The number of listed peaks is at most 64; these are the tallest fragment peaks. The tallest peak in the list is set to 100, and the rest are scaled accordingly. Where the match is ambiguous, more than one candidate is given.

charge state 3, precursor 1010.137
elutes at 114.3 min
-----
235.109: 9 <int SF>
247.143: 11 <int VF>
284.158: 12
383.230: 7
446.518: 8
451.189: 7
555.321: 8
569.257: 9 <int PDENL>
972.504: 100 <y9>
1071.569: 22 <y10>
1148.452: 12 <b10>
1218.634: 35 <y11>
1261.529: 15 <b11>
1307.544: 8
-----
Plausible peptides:
1. M(ox)GFHGWDTAELSFTDVFVPDENLISGK: tentative, 60%
2. something else: tentative, 40%
Precursor neutral mass: 3027.389 Da

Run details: Organism: Microbacterium sp. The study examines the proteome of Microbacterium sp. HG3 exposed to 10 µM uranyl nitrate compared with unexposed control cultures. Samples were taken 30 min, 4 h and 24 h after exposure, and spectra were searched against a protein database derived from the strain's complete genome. Sample conditions: strain: HG3. Cleaved with trypsin. Instrument = Q Exactive HF.